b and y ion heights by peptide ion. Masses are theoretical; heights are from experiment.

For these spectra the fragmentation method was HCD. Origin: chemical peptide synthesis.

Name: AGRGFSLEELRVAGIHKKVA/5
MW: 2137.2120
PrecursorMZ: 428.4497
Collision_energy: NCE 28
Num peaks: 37
129.066 1 b2
143.087 1 b3++
171.598 1 b4++
189.123 5 y2
245.132 2 b5++
285.167 3 b3
288.648 5 b6++
291.690 22 y5++
317.218 8 y3
342.188 4 b4
348.232 2 y6++
360.233 2 y10+++
376.742 2 y7++
397.928 19 y11+++
412.261 3 y8++
440.942 19 y12+++
445.313 12 y4
461.795 2 y9++
483.956 100 y13+++
489.257 18 b5
521.651 44 y14+++
539.846 2 y10++
550.661 20 y15+++
576.289 30 b6
582.372 9 y5
596.388 8 y11++
608.008 1 b17+++
650.706 1 b18+++
658.359 1 b12++
660.909 13 y12++
689.373 4 b7
722.389 2 b14++
725.430 21 y13++
752.478 2 y7
781.972 1 y14++
818.416 1 b8
823.515 1 y8

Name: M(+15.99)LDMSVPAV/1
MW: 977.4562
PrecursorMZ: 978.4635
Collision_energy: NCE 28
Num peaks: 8
189.123 1 y2
261.127 39 b2
286.176 43 y3
376.154 100 b3
385.245 11 y4
507.194 56 b4
594.226 28 b5
693.295 28 b6

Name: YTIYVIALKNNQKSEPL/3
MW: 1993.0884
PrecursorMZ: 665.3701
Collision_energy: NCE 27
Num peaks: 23
132.102 19 y1
229.155 100 y2
265.118 48 b2
378.202 12 b3
529.285 11 y9++
541.266 7 b4
573.324 4 y5
585.828 11 y10++
621.346 26 y11++
640.334 3 b5
677.888 38 y12++
727.422 46 y13++
808.954 60 y14++
815.426 4 y7
865.496 58 y15++
883.478 7 b15++
916.020 17 y16++
929.469 11 y8
932.004 5 b16++
1057.564 9 y9
1170.648 6 y10
1241.685 7 y11
1354.769 4 y12

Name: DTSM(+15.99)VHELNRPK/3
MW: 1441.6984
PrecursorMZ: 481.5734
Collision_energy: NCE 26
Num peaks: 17
217.082 12 b2
244.166 1 y2
314.200 1 y5++
378.722 1 y6++
400.267 1 y3
447.251 5 y7++
451.149 1 b4
496.785 8 y8++
514.310 2 y4
570.303 10 y9++
613.819 100 y10++
627.394 2 y5
648.804 1 b11++
664.343 5 y11++
756.436 2 y6
893.495 1 y7
992.564 1 y8

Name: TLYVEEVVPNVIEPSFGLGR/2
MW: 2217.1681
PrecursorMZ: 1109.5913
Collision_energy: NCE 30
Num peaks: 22
175.119 2 y1
215.139 6 b2
232.140 2 y2
378.202 14 b3
402.246 3 y4
477.271 7 b4
606.313 5 b5
643.349 1 y12++
733.399 26 y7
735.356 15 b6
834.424 13 b7
862.442 8 y8
933.493 3 b8
975.526 7 y9
1074.594 1 y10
1188.637 3 y11
1285.690 100 y12
1384.758 22 y13
1483.827 7 y14
1485.784 1 b13
1612.869 3 y15
1741.912 2 y16

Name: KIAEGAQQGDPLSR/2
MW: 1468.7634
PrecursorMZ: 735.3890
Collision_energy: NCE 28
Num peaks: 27
175.119 6 y1
242.186 6 b2
262.151 4 y2
313.223 5 b3
442.266 7 b4
450.730 1 y8++
472.288 100 y4
499.287 2 b5
514.760 1 y10++
570.325 5 b6
579.281 1 y11++
587.315 3 y5
614.799 3 y12++
644.336 14 y6
671.341 3 y13++
698.383 5 b7
772.395 11 y7
826.442 4 b8
900.453 12 y8
971.490 7 y9
998.490 42 b10
1028.512 26 y10
1157.555 15 y11
1208.627 2 b12
1228.592 45 y12
1295.659 1 b13
1341.676 11 y13